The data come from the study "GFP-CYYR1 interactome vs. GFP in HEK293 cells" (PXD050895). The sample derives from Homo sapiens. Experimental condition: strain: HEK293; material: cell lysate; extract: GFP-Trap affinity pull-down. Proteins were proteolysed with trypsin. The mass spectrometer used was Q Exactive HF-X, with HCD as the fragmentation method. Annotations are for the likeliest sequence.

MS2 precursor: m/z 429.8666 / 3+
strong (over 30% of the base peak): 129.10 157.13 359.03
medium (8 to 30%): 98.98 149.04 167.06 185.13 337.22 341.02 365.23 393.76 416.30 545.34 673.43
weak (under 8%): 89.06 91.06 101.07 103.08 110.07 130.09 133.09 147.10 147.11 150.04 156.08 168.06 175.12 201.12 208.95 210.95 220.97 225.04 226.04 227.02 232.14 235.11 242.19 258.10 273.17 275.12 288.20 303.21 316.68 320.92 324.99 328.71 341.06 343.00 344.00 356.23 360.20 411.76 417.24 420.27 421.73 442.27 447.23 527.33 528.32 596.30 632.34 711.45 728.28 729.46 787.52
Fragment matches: 447.23 is y_4, 110.07 is H immonium, 175.12 is y_1, 728.28 is b_9, 360.20 is y_3, 232.14 is y_2, 101.07 is Q immonium
Possible sequences:
1. ATGHSGGGCISQGR: 0.90
Modifications: none
Calculated monoisotopic mass: 1286.5786 Da
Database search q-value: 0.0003
Taxon: Homo sapiens
Neutral mass: 1286.578 Da
Residues whose order the peaks leave open: A1-C9